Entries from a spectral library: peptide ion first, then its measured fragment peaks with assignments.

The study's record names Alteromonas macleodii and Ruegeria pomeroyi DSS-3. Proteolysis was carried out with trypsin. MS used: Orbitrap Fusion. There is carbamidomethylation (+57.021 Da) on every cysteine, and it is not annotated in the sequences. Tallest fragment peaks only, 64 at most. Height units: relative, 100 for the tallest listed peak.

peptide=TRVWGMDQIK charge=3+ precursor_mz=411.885
159.09 73 immonium W
161.07 8 internal-GM-CO
169.08 3
170.06 13
175.12 13
183.15 6
187.09 13
189.07 9 internal-GM
196.14 5
197.10 4
197.13 4
199.09 4
199.11 5
214.16 4
223.12 8
224.14 3
226.08 4
227.06 6
240.15 5 b2-H2O
241.13 50 b2-NH3
242.62 4
244.09 50 internal-DQ
247.07 4 internal-MD
249.15 6
258.16 100 b2
260.20 23 y2
286.67 4
304.10 7 internal-GMD
304.18 15
315.18 3
321.12 8
329.23 20 a3
340.20 3 b3-NH3
356.24 4
357.18 5 b6-H2O++
357.22 28 b3
359.24 3
361.18 4
370.25 10 y3-H2O
371.23 18 y3-NH3
375.13 12 internal-MDQ
377.21 4
384.24 3
388.26 9 y3
414.25 5
432.15 8 internal-GMDQ
442.26 6 internal-RVW
443.27 9
471.27 20
486.26 4 y4-NH3
490.28 8
503.28 51 y4
514.31 4
515.31 12 a4
537.29 5
543.30 8 b4
572.33 17 a5
589.35 4
590.35 4
600.32 58 b5
629.34 6
634.32 14 y5
691.34 31 y6
846.39 4 b7
Certainty: 0.99

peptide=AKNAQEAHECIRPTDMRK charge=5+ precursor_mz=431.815
152.06 16
155.08 9
158.09 34
173.09 29
175.12 59
183.08 14
185.12 9
186.09 18
200.14 31 b2
201.09 14
209.10 19
217.63 100 y3++
223.16 23
226.12 16
251.15 14
272.17 16
274.19 19
303.21 21 y2
306.16 87
314.18 17 b3
332.67 37
385.22 13 b4
402.24 8
425.21 9
434.25 83 y3
438.87 14
439.21 21
452.71 14
463.72 13
470.24 9 internal-RPTD
475.27 66
481.57 40 y11+++
481.91 61 y11+++ M+1
499.90 18
505.24 23
505.58 17
505.92 20
517.75 18
524.76 16
536.58 8
539.91 8
542.26 39
542.59 54
548.27 18 y13+++
575.60 8
579.27 22
585.28 55
585.61 75
588.80 23 y9++
589.28 26
614.35 23
617.95 15
652.28 9
653.32 49 y10++
660.78 18
664.33 30
705.32 14
721.85 17 y11++
743.35 19
757.87 16
762.34 23
813.87 8
872.39 34
1009.45 14
Certainty: 0.99